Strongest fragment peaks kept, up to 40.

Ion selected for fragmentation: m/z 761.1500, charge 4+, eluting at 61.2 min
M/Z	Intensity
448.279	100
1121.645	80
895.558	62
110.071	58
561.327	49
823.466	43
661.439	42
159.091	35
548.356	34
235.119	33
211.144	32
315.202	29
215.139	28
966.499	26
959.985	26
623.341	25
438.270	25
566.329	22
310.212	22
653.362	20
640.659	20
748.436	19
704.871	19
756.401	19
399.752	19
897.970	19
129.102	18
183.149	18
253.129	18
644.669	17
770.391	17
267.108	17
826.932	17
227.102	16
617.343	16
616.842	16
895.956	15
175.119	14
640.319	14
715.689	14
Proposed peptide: (+42.01)-LGVQQSLGWVHYMIHEPEPHILLFR
Posterior probability: 90%
Alternatives: n/a
Modifications: acetylation on the N-terminus; Molecular formula: C143H213N37O35S; Theoretical neutral mass: 3040.5746 Da; Intensity explained: 58%; Precursor neutral mass: 3040.571 Da; Residues the ladder does not order: L1-V10, Y12-E16, P17-E18, L22-F24
Fragment ions: imm H at 110.071 | imm W at 159.091 | y1 at 175.119 | int. EP at 227.102 | int. PH at 235.119 | int. HE at 267.108 | y6^2 at 399.752 | y7^2 at 448.279 | y4 at 548.356 | y9^2 at 561.327 | y10-H2O^2 at 616.842 | y10-H2O^2 M+1 at 617.343 | y15^3 at 644.669 | y5 at 661.439 | y7 at 895.558 | y14^2 at 897.970 | y15^2 at 966.499 | y9 at 1121.645

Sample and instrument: The sample was sourced from Homo sapiens. Digest: trypsin. The experiment used HCD for fragmentation.